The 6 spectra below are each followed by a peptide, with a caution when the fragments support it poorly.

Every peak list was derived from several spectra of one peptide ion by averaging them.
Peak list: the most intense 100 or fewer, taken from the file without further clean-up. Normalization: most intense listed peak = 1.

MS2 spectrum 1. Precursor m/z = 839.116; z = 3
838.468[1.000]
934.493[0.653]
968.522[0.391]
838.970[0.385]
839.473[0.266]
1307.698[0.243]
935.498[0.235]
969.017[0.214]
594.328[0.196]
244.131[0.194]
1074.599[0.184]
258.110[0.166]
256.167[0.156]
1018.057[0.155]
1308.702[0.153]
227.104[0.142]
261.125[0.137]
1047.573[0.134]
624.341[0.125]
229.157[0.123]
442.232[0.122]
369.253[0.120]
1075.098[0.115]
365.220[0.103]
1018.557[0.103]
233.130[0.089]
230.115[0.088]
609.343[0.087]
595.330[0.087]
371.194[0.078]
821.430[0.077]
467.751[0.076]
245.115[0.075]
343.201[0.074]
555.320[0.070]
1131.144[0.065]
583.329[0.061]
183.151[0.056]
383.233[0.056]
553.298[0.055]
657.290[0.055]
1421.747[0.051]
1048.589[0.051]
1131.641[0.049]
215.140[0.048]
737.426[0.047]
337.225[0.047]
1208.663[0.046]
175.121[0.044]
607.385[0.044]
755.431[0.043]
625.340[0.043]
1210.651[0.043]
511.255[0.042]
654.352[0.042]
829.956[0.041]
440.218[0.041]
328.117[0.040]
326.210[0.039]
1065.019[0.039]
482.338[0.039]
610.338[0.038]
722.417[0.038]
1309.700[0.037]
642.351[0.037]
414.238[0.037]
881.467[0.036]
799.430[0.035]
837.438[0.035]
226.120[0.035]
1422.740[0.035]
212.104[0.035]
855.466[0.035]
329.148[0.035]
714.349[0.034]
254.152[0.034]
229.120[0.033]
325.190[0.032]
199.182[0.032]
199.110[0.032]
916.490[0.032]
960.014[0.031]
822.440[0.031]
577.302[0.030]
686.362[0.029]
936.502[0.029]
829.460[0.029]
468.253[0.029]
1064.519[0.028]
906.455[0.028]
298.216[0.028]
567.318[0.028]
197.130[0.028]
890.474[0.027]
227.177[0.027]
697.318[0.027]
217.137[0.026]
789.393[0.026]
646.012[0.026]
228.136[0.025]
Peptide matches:
  AADIALSLPELNPYIPDDFSLIK: favoured
  AAN[Deamidated]IALSLPELNPYIPDDFSLIK: outside chance
Fragment assignments (top candidate): 934.493 y8, 1307.698 y11, 935.498 y8 13C, 258.110 b3, 1308.702 y11 13C, 1047.573 y9, 624.341 b7-18, 442.232 b5, 230.115 a3, 371.194 b4, 467.751 y8^2+, 343.201 a4, 555.320 b6, 1421.747 y12, 1048.589 y9 13C, 737.426 b8-18, 1208.663 b12, 607.385 y5, 755.431 b8, 625.340 b7-18 13C, 1210.651 y10, 654.352 y11^2+, 328.117 int(PDD), 722.417 y6, 1309.700 y11 13C2, 642.351 b7, 414.238 a5, 837.438 y7, 1422.740 y12 13C, 714.349 int(PELNPY), 325.190 int(LNP), 916.490 y8-18, 936.502 y8 13C2, 468.253 y8^2+ 13C, 298.216 int(IAL)

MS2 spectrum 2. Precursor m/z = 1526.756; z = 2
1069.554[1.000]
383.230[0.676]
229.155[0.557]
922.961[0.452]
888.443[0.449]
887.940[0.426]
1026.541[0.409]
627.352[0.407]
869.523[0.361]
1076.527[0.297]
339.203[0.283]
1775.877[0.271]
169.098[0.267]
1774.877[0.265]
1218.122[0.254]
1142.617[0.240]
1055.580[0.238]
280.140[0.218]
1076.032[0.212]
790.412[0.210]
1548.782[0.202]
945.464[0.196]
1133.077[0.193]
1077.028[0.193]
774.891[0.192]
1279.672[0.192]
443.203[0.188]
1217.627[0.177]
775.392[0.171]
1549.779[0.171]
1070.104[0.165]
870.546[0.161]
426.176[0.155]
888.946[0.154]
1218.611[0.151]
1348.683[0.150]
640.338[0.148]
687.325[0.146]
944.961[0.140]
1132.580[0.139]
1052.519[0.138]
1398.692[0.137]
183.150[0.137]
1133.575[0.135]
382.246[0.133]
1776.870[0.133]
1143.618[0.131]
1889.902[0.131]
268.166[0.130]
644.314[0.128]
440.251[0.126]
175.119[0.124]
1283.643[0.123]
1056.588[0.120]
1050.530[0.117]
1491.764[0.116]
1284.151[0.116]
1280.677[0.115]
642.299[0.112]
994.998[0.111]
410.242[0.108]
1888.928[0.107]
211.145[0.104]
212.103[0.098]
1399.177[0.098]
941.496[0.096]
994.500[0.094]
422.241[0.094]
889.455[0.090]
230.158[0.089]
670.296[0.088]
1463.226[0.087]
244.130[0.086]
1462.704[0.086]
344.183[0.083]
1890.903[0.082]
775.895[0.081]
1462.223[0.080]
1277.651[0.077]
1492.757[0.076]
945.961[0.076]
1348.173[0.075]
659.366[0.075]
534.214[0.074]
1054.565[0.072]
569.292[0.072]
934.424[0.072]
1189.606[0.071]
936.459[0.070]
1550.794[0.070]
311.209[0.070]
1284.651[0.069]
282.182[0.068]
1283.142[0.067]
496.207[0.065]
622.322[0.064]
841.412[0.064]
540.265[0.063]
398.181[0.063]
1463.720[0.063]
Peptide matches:
  LGATEM[Oxidation]GLIYVNPEGPDHSGEPLSAAAAIR: secure
Fragment assignments: 888.443 y18^2+ 13C, 887.940 y18^2+, 869.523 y9, 1076.527 y21^2+ 13C, 1775.877 y18 13C, 1774.877 y18, 1218.122 y24^2+ 13C, 1142.617 y12, 1055.580 y11, 1076.032 y21^2+, 1548.782 y16, 945.464 y19^2+ 13C, 1133.077 y22^2+ 13C, 1077.028 y21^2+ 13C2, 774.891 y16^2+, 1279.672 y13, 1217.627 y24^2+, 775.392 y16^2+ 13C, 1549.779 y16 13C, 888.946 y18^2+ 13C2, 1218.611 y24^2+ 13C2, 944.961 y19^2+, 1132.580 y22^2+, 1133.575 y22^2+ 13C2, 1776.870 y18 13C2, 1143.618 y12 13C, 1889.902 y19 13C, 440.251 int(PLSAA), 175.119 y1, 1056.588 y11 13C, 1491.764 y15, 1280.677 y13 13C, 994.998 y20^2+ 13C, 1888.928 y19, 994.500 y20^2+, 889.455 y18^2+ 13C3, 1890.903 y19 13C2, 775.895 y16^2+ 13C2, 1492.757 y15 13C, 945.961 y19^2+ 13C2, 936.459 y19-17^2+, 1550.794 y16 13C2, 496.207 int(PEGPD)

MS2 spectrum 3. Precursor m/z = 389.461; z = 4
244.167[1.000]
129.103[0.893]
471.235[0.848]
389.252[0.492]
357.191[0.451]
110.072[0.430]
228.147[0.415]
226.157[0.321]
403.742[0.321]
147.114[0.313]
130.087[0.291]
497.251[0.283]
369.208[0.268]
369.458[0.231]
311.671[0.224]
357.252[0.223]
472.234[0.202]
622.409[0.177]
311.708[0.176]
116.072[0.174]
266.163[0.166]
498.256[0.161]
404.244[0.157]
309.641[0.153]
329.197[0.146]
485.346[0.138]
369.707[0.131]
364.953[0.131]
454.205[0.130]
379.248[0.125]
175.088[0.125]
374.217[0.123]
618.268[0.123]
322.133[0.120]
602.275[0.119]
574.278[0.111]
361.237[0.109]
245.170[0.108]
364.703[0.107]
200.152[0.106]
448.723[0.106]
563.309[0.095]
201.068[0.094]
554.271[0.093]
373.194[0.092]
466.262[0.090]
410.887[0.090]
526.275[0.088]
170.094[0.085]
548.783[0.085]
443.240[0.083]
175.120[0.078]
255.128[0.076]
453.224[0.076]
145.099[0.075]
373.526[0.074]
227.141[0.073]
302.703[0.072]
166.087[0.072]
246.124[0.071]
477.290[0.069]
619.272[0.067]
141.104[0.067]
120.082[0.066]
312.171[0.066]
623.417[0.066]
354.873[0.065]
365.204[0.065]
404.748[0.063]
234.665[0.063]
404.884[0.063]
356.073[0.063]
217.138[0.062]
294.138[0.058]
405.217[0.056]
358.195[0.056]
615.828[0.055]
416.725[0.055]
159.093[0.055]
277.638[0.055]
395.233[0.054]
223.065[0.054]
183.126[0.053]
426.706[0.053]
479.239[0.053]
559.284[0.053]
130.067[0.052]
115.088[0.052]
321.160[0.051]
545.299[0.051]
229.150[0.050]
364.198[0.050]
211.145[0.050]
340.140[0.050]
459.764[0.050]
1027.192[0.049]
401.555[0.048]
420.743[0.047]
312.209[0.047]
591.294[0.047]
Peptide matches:
  RAENM[Oxidation]LW[Oxidation]HKLPK: secure
Fragment assignments: 244.167 y2, 129.103 y1-18, 471.235 b4, 357.191 b3, 110.072 H immonium, 228.147 b2, 226.157 y2-18, 147.114 y1, 130.087 y1-17, 357.252 y3, 472.234 b4 13C, 622.409 y5, 311.708 y5^2+, 266.163 int(HK), 309.641 b5^2+, 329.197 a3, 485.346 y4, 454.205 b4-17, 379.248 int(HKL), 618.268 b5, 245.170 y2 13C, 200.152 a2, 554.271 b5-64, 170.094 b3-18^2+, 443.240 y10^3+, 453.224 b4-18, 227.141 y2-17, 619.272 b5 13C, 623.417 y5 13C, 234.665 y4-17^2+, 358.195 b3 13C, 159.093 W immonium, 229.150 b2 13C, 211.145 int(LP), 340.140 int(W[Oxidation]H), 312.209 y5^2+ 13C

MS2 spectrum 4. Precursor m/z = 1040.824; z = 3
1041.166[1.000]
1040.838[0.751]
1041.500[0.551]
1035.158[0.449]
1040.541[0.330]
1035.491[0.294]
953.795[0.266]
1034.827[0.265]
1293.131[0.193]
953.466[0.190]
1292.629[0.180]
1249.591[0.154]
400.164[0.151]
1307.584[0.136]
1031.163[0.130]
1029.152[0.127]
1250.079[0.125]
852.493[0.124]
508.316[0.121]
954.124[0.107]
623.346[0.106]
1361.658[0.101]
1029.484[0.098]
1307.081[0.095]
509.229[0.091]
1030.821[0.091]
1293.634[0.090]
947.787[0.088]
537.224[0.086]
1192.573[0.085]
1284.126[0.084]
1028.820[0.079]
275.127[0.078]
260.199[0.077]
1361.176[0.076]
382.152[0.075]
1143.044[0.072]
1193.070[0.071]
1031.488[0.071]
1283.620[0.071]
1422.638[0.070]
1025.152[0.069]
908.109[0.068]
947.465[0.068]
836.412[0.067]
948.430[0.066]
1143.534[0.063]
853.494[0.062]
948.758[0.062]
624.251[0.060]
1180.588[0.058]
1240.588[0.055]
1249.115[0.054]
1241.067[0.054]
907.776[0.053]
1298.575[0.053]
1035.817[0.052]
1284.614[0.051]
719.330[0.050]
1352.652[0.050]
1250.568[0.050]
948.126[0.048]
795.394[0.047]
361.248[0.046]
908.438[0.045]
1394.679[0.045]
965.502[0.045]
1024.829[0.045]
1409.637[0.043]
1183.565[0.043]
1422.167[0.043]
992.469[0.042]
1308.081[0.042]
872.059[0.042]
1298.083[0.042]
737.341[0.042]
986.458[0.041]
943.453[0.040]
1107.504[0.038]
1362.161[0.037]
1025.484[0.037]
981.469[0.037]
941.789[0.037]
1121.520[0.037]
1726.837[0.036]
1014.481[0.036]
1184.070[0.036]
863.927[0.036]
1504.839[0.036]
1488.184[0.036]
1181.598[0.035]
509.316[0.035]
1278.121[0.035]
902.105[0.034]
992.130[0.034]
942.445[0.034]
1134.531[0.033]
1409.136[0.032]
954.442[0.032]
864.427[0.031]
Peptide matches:
  FDHHSIVGNNWSPALNISQGLGDDFTLK + a potassium ion in place of a proton (+37.956 Da) (site open): secure
Fragment assignments: 1041.166 parent^3+ 13C, 1040.838 parent^3+, 1041.500 parent^3+ 13C2, 1035.158 parent-18^3+ 13C, 1035.491 parent-18^3+ 13C2, 953.795 y26^3+ 13C, 1034.827 parent-18^3+, 1293.131 y24^2+ 13C, 953.466 y26^3+, 1292.629 y24^2+, 1249.591 b23^2+, 400.164 b3, 1307.584 b24^2+ 13C, 1250.079 b23^2+ 13C, 508.316 y4, 954.124 y26^3+ 13C2, 623.346 y5, 1361.658 y25^2+ 13C, 1307.081 b24^2+, 509.229 a4, 1293.634 y24^2+ 13C2, 537.224 b4, 1192.573 y22^2+, 1284.126 y24-18^2+ 13C, 275.127 int(HH), 260.199 y2, 1361.176 y25^2+, 382.152 b3-18, 1143.044 y21^2+, 1193.070 y22^2+ 13C, 1283.620 y24-18^2+, 1422.638 b26-17^2+, 908.109 y25^3+ 13C, 836.412 b7, 1143.534 y21^2+ 13C, 624.251 b5, 1240.588 b23-18^2+, 1249.115 y23^2+, 1241.067 b23-17^2+, 907.776 y25^3+, 1298.575 b24-18^2+ 13C, 1035.817 parent-18^3+ 13C3, 1284.614 y24-18^2+ 13C2, 719.330 b6-18, 1250.568 b23^2+ 13C2, 361.248 y3, 908.438 y25^3+ 13C2, 1183.565 y22-18^2+, 1422.167 b26-18^2+, 1308.081 b24^2+ 13C2, 1298.083 b24-18^2+, 737.341 b6, 943.453 b17-17^2+, 1362.161 y25^2+ 13C2, 1121.520 b10, 1726.837 y16, 1184.070 y22-18^2+ 13C, 863.927 y16^2+, 509.316 int(PALNI), 1134.531 y21-17^2+, 864.427 y16^2+ 13C

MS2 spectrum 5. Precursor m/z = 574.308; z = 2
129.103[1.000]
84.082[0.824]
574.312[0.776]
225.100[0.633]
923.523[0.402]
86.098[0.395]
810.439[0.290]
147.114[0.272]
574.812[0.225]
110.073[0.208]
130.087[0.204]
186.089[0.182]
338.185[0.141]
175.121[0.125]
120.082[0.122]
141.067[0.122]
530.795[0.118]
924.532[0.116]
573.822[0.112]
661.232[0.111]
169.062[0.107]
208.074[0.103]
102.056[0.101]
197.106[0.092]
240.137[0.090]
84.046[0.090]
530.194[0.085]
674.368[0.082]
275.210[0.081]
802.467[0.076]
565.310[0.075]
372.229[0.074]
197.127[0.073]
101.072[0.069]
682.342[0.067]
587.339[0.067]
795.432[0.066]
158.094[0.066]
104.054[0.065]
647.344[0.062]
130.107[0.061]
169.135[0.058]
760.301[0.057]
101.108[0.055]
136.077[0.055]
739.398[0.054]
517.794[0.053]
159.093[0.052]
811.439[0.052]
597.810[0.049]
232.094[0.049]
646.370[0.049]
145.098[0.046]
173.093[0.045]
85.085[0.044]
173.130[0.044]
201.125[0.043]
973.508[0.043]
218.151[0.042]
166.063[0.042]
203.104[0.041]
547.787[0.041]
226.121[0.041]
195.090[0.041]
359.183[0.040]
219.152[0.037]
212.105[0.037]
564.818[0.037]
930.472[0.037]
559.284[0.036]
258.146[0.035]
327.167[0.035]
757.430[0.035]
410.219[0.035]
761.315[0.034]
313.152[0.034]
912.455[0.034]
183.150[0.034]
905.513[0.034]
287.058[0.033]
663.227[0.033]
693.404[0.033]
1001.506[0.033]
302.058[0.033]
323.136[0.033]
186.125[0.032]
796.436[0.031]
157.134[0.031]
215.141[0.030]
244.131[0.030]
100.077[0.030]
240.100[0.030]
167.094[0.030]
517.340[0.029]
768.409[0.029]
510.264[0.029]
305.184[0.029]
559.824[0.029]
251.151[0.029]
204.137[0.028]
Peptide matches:
  SHLAELVASAK + a sodium ion in place of a proton (+21.982 Da) (site open): secure
Fragment assignments: 129.103 y1-18, 84.082 K-17 immonium, 574.312 parent^2+, 225.100 b2, 923.523 y9, 86.098 L/I immonium, 810.439 y8, 147.114 y1, 574.812 parent^2+ 13C, 110.073 H immonium, 130.087 y1-17, 338.185 b3, 530.795 y10^2+, 924.532 y9 13C, 197.106 a2, 240.137 int(VAS-18), 565.310 parent-18^2+, 130.107 y1-18 13C, 101.108 K immonium, 739.398 y7, 811.439 y8 13C, 85.085 K-17 immonium 13C, 201.125 y2-17, 973.508 a10, 218.151 y2, 930.472 b9, 258.146 int(VAS), 912.455 b9-18, 905.513 y9-18, 1001.506 b10, 305.184 y3

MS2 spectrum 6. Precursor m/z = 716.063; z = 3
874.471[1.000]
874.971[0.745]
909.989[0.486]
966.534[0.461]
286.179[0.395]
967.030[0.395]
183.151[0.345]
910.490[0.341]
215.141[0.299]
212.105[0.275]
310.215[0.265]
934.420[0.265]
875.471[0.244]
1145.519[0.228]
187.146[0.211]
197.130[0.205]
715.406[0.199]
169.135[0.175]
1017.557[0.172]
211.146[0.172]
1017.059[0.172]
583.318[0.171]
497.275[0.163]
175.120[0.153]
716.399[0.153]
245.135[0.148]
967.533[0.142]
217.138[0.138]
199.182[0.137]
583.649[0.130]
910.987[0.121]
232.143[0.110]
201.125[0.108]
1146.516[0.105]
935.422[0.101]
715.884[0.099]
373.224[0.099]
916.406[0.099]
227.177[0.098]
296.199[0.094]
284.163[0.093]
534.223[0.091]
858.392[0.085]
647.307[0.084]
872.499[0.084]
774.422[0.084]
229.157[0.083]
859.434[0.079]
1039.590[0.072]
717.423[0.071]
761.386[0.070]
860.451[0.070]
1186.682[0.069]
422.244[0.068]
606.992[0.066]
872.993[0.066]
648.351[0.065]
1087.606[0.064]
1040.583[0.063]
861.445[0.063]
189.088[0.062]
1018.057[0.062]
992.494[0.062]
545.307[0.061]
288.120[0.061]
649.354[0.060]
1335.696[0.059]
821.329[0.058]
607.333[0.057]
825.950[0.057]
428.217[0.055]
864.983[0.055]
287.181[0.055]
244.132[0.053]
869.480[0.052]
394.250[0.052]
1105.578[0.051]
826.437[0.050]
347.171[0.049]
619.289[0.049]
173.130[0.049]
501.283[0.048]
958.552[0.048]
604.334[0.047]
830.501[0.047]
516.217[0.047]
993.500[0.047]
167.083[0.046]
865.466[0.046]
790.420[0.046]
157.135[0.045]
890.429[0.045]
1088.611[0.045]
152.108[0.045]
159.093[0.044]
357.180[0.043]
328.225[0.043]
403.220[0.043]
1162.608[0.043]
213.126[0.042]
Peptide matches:
  LTIAPALLKELAESEGAIER and a sodium ion in place of a proton (+21.982 Da), position not fixed by the fragments: secure
Fragment assignments: 874.471 y16^2+, 874.971 y16^2+ 13C, 909.989 y17^2+, 966.534 y18^2+, 286.179 int(TIA), 967.030 y18^2+ 13C, 910.490 y17^2+ 13C, 215.141 b2, 310.215 b3-18, 875.471 y16^2+ 13C2, 187.146 a2, 197.130 b2-18, 1017.557 y19^2+ 13C, 1017.059 y19^2+, 175.120 y1, 967.533 y18^2+ 13C2, 910.987 y17^2+ 13C2, 761.386 y7, 606.992 y17^3+, 1018.057 y19^2+ 13C2, 545.307 y5, 288.120 int(AES), 607.333 y17^3+ 13C, 825.950 y15^2+, 287.181 int(TIA) 13C, 826.437 y15^2+ 13C, 790.420 y14^2+, 890.429 y8, 328.225 b3

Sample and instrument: Biological source: Escherichia coli. Precursor fragmentation: HCD.